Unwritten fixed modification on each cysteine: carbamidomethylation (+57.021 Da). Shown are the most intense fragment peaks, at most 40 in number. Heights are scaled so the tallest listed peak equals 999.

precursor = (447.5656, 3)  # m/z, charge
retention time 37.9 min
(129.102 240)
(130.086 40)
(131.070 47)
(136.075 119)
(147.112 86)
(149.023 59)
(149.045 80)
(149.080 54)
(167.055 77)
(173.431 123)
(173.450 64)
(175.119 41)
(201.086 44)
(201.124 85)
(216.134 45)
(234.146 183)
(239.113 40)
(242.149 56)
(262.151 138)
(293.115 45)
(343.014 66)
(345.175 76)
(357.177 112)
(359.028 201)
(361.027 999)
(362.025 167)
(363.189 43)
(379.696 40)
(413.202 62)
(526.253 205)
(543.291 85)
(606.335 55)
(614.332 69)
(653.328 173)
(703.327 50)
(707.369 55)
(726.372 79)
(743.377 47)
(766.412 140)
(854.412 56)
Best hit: LQDLQEASAHTK - firm
Modified residues: none; Calculated mass: 1339.6732 Da; Cleavages seen: 6 of 11; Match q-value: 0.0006; Source protein: Cancer-associated gene 1 protein homolog (Cage1, Q5IR70); Residues: 391-402; Species: Mus musculus; Measured neutral mass: 1339.675 Da
What each peak is: y1-18 = 129.102; y1-17 = 130.086; y1 = 147.112; b2 = 242.149; b3 = 357.177; y7-18^2+ = 363.189; y5-17 = 526.253; y5 = 543.291; y6 = 614.332; y7 = 743.377; y8-17 = 854.412

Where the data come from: Biological source: Mus musculus. Testis lysate IP with SLX/SLXL1 antibody on protein A Dynabeads, on-bead trypsin digestion, C18 desalting, nano LC (C18 50 cm, 180 min gradient), Orbitrap Fusion, data-dependent CID. Conditions of this sample: material: testis lysate; treatment: SLX/SLXL1 antibody immunoprecipitation. Proteins were proteolysed with trypsin. Ion dissociation was performed by HCD.